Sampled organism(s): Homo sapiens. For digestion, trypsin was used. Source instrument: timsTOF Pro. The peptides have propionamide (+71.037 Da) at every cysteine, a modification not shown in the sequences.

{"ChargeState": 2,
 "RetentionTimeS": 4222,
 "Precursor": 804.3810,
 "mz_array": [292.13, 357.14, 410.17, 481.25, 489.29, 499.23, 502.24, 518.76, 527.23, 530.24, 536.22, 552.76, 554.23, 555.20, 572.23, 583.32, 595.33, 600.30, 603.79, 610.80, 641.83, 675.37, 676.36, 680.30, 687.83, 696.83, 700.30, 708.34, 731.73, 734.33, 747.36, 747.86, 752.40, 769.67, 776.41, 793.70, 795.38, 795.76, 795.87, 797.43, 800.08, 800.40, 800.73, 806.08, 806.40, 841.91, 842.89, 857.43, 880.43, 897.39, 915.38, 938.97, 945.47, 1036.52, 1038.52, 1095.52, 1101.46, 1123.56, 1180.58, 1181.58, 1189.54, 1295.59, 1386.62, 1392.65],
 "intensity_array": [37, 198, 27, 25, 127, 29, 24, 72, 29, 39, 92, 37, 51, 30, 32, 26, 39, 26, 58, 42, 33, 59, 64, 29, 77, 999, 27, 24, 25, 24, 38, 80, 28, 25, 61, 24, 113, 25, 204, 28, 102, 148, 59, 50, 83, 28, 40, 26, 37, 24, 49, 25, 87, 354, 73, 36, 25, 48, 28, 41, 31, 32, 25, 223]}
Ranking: {"NTPDGSPYTWWVGK": "99%"}
Chemical formula: C75H102N18O22
Bonds covered: 9 of 13
Source protein: Contactin-associated protein-like 2 (CNTNAP2, Q9UHC6)
Taxon: Homo sapiens
Peptide ends: one end was not made by the enzyme
Order not fixed by the main ion series: P7-Y8, W11-K14
Peak annotations: {"489.29": "y4", "675.37": "y5 +W", "776.41": "y6 +T", "1036.52": "y8 +PY", "518.76": "y8++", "1123.56": "y9 +S", "1180.58": "y10 +G", "1295.59": "y11 +D", "1392.65": "y12 +P", "696.83": "y12++", "747.36": "y13++ +T", "572.23": "b6", "687.83": "y12-H2O++", "410.17": "b4-H2O", "554.23": "b6-H2O", "555.20": "b6-NH3", "915.38": "b9-H2O", "1101.46": "b10-H2O", "1386.62": "b12-H2O", "795.38": "parent-H2O++", "795.87": "parent-NH3++", "357.14": "int(PDGS)", "734.33": "int(PYTWW)", "1181.58": "y10 isotope"}